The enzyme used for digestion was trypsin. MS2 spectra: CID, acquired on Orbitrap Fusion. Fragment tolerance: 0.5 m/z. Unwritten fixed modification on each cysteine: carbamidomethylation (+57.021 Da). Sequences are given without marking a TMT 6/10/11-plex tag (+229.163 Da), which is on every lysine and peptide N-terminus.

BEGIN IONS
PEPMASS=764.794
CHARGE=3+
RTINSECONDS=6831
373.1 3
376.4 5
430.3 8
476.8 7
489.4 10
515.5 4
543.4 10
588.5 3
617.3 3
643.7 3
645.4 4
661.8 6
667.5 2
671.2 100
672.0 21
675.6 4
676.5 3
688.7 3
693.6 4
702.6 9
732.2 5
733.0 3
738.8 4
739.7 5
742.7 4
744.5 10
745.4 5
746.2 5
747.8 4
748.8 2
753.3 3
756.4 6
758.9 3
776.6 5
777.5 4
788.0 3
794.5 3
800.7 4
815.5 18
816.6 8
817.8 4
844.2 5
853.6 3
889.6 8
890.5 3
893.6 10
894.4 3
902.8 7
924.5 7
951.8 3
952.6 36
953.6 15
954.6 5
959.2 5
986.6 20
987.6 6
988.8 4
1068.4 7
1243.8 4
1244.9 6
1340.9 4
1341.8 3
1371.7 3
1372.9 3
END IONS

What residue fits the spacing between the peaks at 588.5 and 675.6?
For a gap of 87.1, the match is serine (S), with residue mass 87.0.

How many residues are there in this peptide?
It contains 18 residues.

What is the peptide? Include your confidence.
SSQLVAHPPGTVITSVIK
Confidence in the match: 0.99
Also possible: nothing close

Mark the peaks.
b7²⁺ 476.8; y2 489.4; y3 588.5; b4 645.4; y11²⁺ 671.2; y4 675.6; b12²⁺ 702.6; y12²⁺ 739.7; b5 744.5; b5 isotope 745.4; y5 776.6; b6 815.5; b6 isotope 816.6; y6 889.6; y6 isotope 890.5; b16-H2O²⁺ 893.6; b7 952.6; b7 isotope 953.6; b17²⁺ 959.2; y10 1243.8; y11 1340.9; y11 isotope 1341.8

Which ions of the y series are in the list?
y2, y3, y4, y5, y6, y10, y11 and y12.

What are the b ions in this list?
b4, b5, b6, b7, b12 and b17.

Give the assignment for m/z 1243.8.
Peak m/z 1243.8 -> y10: the last 10 residues (PGTVITSVIK), charge 1+.